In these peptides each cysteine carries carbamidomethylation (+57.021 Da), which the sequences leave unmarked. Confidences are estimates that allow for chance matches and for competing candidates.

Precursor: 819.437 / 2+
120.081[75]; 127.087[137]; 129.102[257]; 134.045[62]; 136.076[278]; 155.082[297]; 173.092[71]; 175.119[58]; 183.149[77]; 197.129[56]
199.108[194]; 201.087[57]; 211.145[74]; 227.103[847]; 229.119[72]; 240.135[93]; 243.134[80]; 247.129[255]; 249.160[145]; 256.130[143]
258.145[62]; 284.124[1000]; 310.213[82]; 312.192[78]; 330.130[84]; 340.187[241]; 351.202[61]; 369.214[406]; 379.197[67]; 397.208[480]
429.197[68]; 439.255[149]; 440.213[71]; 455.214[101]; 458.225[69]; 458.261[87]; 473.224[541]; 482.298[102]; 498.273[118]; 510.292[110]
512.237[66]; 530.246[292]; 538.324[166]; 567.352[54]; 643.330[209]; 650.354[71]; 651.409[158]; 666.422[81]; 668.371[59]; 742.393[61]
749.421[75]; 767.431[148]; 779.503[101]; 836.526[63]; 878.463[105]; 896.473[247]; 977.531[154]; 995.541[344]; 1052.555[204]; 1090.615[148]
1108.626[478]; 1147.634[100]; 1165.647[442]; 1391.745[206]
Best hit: EAEKPIVEVLGPEID
ID confidence: secure, 99%
Runners-up: none close
Modified residues: none; Molecular formula: C73H120N16O26; Theoretical neutral mass: 1636.8560 Da; Intensity explained: 77%; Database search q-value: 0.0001; Organism: Synechocystis sp.
Ions assigned:
120.081[75] = ?; 127.087[137] = int GP-CO; 129.102[257] = ?; 134.045[62] = y1; 136.076[278] = ?; 155.082[297] = int GP; 173.092[71] = a2; 175.119[58] = ?; 183.149[77] = int PI-CO; 197.129[56] = ?
199.108[194] = int PE-CO; 201.087[57] = b2; 211.145[74] = int PI; 227.103[847] = int PE; 229.119[72] = y2-H2O; 240.135[93] = int EK-H2O; 243.134[80] = int EI; 247.129[255] = y2; 249.160[145] = ?; 256.130[143] = ?
258.145[62] = int EK; 284.124[1000] = int GPE; 310.213[82] = int PIV; 312.192[78] = ?; 330.130[84] = b3; 340.187[241] = int PEI; 351.202[61] = ?; 369.214[406] = ?; 379.197[67] = ?; 397.208[480] = int LGPE
429.197[68] = ?; 439.255[149] = int PIVE; 440.213[71] = b4-H2O; 455.214[101] = y4-H2O; 458.225[69] = b4; 458.261[87] = ?; 473.224[541] = y4; 482.298[102] = ?; 498.273[118] = b9++; 510.292[110] = ?
512.237[66] = y5-H2O; 530.246[292] = y5; 538.324[166] = int PIVEV; 567.352[54] = ?; 643.330[209] = y6; 650.354[71] = b6-H2O; 651.409[158] = int PIVEVL; 666.422[81] = ?; 668.371[59] = ?; 742.393[61] = y7
749.421[75] = b7-H2O; 767.431[148] = b7; 779.503[101] = ?; 836.526[63] = ?; 878.463[105] = b8-H2O; 896.473[247] = b8; 977.531[154] = b9-H2O; 995.541[344] = b9; 1052.555[204] = ?; 1090.615[148] = b10-H2O
1108.626[478] = b10; 1147.634[100] = b11-H2O; 1165.647[442] = b11; 1391.745[206] = b13

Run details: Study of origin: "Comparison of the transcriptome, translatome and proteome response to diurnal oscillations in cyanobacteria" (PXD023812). The sample originates from Synechocystis sp. PCC 6803 substr. GT-I. Conditions of this sample: strain: PCC 6803 substrain GT-I; material: cells; medium: BG-11; setting: turbidostat photobioreactor, artificial day-night light regime, 7% CO2. The digest was prepared with trypsin. Note that the data were acquired on Q Exactive HF with HCD fragmentation.